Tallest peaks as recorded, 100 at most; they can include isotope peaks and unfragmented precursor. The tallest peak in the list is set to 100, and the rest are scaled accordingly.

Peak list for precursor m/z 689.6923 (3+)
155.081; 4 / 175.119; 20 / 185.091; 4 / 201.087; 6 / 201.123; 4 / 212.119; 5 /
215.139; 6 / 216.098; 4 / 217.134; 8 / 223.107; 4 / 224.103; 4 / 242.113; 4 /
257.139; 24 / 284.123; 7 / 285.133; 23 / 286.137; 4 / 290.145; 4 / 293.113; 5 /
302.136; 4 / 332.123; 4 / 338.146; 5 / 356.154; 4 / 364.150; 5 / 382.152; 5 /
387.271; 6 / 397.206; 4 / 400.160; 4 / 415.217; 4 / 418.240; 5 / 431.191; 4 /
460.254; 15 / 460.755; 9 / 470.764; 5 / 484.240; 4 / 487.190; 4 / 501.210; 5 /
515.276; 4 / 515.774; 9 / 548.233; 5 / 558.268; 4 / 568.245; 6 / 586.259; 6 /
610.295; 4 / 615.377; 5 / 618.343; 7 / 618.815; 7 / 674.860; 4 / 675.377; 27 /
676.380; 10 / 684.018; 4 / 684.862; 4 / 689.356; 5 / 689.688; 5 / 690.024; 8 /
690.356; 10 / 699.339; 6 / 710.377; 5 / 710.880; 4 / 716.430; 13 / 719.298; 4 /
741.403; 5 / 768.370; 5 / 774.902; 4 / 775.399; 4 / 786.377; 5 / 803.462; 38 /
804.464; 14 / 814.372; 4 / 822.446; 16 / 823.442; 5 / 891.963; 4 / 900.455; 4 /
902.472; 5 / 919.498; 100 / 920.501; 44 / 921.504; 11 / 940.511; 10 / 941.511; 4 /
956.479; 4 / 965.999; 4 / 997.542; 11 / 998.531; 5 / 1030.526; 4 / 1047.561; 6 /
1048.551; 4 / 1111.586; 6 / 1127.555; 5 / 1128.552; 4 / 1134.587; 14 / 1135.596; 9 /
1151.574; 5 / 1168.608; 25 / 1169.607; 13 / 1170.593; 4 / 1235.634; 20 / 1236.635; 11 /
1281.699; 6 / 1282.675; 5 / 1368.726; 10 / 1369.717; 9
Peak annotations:
- 175.119: y1
- 387.271: y3
- 615.377: y5
- 716.430: y6
- 803.462: y7
- 940.511: y8
- 470.764: y8^2
- 997.542: y9
- 1111.586: y10
- 1168.608: y11
- 1281.699: y12
- 1368.726: y13
- 684.862: y13^2
- 741.403: y14^2
- 891.963: y17^2
- 285.133: b2
- 400.160: b3
- 487.190: b4
- 586.259: b5
- 699.339: b6
- 786.377: b7
- 956.479: b9
- 1127.555: b11
- 1151.574: y11-NH3
- 382.152: b3-H2O
- 568.245: b5-H2O
- 768.370: b7-H2O
- 257.139: a2
- 558.268: a5
- 684.018: prec-NH3^3
- 689.688: prec^3
- 284.123: internal DSV-H2O
- 302.136: internal DSV
- 415.217: internal DSVL
- 286.137: b2+i
- 690.024: prec^3+i
- 690.356: prec^3+2i
- 804.464: y7+i
- 941.511: y8+i
- 1128.552: b11+i
- 1169.607: y11+i
Likeliest peptide: HFDSVLSLGNGHSTVEIVR
Posterior probability: 99%
Calculated mass: 2066.0545 Da
Matched intensity: 41%
Bond coverage: 15 of 18
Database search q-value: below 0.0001
Protein's organism: Streptococcus mutans
Further peaks fit a co-eluting peptide: GGGPSYEAITSQPFGSIKDR (3+), giving y2 290.145, b5 356.154, y3 418.240, y6 675.377, b8 719.298, y7 822.446, y8 919.498, y9 1047.561, y10 1134.587, y11 1235.634

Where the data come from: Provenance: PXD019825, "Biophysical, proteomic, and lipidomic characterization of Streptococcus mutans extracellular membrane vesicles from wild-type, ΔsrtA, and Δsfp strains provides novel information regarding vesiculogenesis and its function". The sample was sourced from Streptococcus mutans serotype C. Sample details: material: cytoplasmic membrane; medium: Terleckyj defined medium; genotype: wild type. Proteolysis was carried out with trypsin. The peptides were measured on Q Exactive HF.